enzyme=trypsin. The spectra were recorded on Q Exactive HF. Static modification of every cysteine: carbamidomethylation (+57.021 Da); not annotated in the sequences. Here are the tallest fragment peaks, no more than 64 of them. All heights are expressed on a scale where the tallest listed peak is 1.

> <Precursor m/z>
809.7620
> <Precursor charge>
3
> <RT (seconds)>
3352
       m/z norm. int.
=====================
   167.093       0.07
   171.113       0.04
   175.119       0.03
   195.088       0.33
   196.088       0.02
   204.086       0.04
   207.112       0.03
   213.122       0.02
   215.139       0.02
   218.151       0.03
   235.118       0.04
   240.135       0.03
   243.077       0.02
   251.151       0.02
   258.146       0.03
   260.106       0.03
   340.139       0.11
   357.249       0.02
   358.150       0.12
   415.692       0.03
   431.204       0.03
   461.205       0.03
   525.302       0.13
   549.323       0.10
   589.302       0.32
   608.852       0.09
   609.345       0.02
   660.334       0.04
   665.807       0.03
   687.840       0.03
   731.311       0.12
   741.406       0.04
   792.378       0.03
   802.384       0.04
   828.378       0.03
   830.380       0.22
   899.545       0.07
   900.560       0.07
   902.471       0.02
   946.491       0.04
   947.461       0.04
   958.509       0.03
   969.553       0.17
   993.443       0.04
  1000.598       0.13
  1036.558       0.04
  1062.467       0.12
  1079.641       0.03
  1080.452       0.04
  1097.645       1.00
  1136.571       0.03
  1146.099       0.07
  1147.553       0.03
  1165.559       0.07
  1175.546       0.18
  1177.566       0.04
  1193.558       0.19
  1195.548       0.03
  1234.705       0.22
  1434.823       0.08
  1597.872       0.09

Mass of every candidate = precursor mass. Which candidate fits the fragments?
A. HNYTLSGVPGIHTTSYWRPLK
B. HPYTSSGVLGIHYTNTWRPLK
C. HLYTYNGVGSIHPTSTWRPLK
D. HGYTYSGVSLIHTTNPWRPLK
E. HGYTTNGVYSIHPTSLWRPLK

E

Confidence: good
Peak labels: 1097.645 (y9+), 195.088 (b2+), 830.380 (b8+), 1234.705 (y10+), 1193.558 (b11+), 1175.546 (b11-H2O+), 1000.598 (y8+), 1062.467 (b10-H2O+), 358.150 (b3+), 731.311 (b7+), 340.139 (b3-H2O+), 549.323 (y9++), 608.852 (y10-H2O++), 1597.872 (y13+), 1434.823 (y12+), 167.093 (a2+), 1165.559 (a11+), 899.545 (y7+), 235.118 (int. HP), 741.406 (int. PTSLWR), 993.443 (b9+), 802.384 (a8+), 415.692 (b8++), 1079.641 (y9-H2O+), 665.807 (b12++), 251.151 (int. IH), 357.249 (y3+), 609.345 (y10-NH3++)